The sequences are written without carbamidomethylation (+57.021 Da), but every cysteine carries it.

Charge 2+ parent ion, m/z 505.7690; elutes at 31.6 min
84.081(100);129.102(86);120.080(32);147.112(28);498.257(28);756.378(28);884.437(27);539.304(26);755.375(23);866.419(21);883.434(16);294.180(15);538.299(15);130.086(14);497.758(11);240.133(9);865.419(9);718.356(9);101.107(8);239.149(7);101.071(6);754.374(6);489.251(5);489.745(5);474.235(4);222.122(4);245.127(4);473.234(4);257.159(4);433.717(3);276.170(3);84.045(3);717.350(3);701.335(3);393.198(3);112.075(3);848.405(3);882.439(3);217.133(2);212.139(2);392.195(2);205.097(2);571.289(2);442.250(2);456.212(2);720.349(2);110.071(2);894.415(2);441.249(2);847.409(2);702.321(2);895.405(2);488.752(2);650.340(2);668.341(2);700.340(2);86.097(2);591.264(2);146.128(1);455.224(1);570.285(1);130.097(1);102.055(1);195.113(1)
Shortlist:
1. KQSEPFFK | 99%
Molecular formula: C48H71N11O13
Theoretical neutral mass: 1009.5233 Da
Error: +0.2 ppm
Order not fixed by the main ion series: S3-E4
Fragment matches: y(1) (147.112); y(2) (294.180); y(3) (441.249); y(4) (538.299); y(6) (754.374); y(7) (882.439); b(2) (257.159); b(4) (473.234); b(5) (570.285); b(6) (717.350); y(1)-H2O (129.102); y(1)-NH3 (130.086); y(2)-H2O (276.170); b(2)-H2O (239.149); b(2)-NH3 (240.133); b(4)-H2O (455.224); a(1) (101.107); int. PFF (392.195); imm(E-H2O) (84.045); imm(K-NH3) (84.081); imm(Q) (101.071); imm(E) (102.055); imm(F) (120.080)

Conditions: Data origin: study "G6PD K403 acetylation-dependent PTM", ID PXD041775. Sample: Homo sapiens. The sample: strain: HEK293T; material: immunoprecipitated Flag-tagged G6PD (gel band); extract: anti-Flag immunoprecipitation, in-gel tryptic digest. The protease used was trypsin. Mass spectrometer Q Exactive, fragmentation HCD.